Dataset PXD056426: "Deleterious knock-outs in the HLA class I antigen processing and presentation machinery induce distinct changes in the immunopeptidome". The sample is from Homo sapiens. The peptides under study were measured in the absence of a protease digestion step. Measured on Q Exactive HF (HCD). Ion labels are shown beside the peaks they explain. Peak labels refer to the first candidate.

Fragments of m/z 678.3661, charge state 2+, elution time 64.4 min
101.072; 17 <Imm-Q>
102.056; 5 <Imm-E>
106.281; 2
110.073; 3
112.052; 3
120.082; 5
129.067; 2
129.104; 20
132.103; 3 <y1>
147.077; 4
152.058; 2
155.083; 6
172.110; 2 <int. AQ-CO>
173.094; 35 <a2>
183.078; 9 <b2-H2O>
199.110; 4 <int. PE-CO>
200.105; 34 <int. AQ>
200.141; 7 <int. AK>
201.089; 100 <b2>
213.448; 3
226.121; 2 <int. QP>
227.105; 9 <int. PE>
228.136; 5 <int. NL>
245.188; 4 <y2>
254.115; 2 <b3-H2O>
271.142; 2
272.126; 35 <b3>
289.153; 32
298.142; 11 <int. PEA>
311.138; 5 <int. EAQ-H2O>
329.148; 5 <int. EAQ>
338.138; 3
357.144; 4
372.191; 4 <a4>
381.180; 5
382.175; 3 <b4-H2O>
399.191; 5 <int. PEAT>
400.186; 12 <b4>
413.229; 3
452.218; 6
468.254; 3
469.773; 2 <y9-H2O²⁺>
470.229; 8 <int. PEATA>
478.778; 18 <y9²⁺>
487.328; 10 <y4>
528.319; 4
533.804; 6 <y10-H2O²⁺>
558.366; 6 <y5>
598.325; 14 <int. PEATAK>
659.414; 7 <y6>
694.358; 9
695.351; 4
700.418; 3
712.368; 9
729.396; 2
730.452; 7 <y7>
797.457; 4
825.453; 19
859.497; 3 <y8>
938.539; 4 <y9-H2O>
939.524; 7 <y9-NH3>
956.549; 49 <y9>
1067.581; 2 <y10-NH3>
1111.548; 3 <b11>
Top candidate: AEAQPEATAKNLL
Match probability: 99%
PTMs: none; Matched intensity: 74%; Protein match: Stalled ribosome sensor GCN1 (GCN1, Q92616); Species: Homo sapiens